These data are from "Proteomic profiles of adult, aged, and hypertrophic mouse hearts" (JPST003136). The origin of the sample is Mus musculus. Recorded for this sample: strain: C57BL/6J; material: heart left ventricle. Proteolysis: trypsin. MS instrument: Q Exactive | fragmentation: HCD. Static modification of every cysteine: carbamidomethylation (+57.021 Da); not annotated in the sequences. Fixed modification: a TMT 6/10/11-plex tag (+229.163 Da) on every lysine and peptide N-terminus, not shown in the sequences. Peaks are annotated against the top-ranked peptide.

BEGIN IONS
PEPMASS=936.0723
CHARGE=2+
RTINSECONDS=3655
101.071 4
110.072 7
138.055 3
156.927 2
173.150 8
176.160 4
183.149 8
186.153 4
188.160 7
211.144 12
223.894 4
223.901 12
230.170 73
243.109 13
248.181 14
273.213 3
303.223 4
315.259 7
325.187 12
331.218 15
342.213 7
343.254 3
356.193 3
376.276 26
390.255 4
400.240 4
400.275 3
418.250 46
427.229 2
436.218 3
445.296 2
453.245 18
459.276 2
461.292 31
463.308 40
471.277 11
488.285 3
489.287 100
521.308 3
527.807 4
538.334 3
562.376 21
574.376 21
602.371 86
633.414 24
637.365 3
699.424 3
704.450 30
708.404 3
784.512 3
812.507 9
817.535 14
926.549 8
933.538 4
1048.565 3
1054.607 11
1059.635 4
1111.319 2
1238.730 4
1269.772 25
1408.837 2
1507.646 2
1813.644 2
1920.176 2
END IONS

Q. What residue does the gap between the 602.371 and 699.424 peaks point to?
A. gap=97.053; residue=proline (P); residue mass=97.053

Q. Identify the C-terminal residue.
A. Lysine (K).

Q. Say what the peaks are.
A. 489.287 = b3, 602.371 = b4, 230.170 = whole tag, 418.250 = b2, 463.308 = y2, 461.292 = a3, 704.450 = y5, 376.276 = y1, 1269.772 = y10, 633.414 = y4, 574.376 = a4, 562.376 = y3, 453.245 = internal PINQ, 331.218 = b1, 817.535 = y6, 243.109 = internal NQ, 211.144 = internal LP, 325.187 = internal PIN, 1054.607 = b8, 471.277 = b3-H2O, 812.507 = b6, 183.149 = internal LP-CO, 926.549 = b7, 400.240 = b2-H2O, 1059.635 = y8, 390.255 = a2, 1238.730 = b10, 303.223 = a1, 101.071 = Q immonium, 356.193 = internal INQ, 699.424 = b5, 784.512 = a6, 637.365 = internal PINQIA, 445.296 = y2-H2O, 1408.837 = b12, 427.229 = internal NQIA

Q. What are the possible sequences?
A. TSALPINQIAAVSK
P(correct): 0.99

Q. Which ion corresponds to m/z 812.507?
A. m/z 812.507 is identified as b6, representing the first 6 residues (TSALPI), charge 1+.

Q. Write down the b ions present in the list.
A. b1, b2, b3, b4, b5, b6, b7, b8, b10 and b12.

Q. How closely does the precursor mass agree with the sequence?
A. m/z calculated: 936.0719. Resulting error: +0.4 ppm.

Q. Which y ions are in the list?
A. y1, y2, y3, y4, y5, y6, y8 and y10.